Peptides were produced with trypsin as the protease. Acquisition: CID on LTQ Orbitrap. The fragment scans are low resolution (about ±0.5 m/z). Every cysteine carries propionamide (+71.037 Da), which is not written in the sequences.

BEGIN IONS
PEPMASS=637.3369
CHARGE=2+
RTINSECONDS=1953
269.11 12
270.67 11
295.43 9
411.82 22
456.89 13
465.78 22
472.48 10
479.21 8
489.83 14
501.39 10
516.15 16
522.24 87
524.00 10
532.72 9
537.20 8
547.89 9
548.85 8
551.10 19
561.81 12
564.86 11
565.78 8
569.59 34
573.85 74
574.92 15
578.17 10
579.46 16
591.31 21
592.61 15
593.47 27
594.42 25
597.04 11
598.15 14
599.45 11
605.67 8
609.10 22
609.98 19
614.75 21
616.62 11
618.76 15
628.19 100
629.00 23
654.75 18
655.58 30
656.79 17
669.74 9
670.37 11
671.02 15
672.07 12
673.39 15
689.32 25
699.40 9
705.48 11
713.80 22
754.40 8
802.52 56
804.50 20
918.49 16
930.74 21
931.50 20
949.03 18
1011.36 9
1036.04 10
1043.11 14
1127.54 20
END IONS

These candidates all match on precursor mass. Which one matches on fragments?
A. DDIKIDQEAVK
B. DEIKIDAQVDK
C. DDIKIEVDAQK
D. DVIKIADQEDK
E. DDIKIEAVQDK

The answer is DDIKIDQEAVK, option A.

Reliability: confident
Peaks accounted for: y6 at 689.32, y7 at 802.52, y8^2+ at 465.78, y9^2+ at 522.24, b8^2+ at 479.21, b10 at 1127.54, b9-NH3 at 1011.36, prec-H2O^2+ at 628.19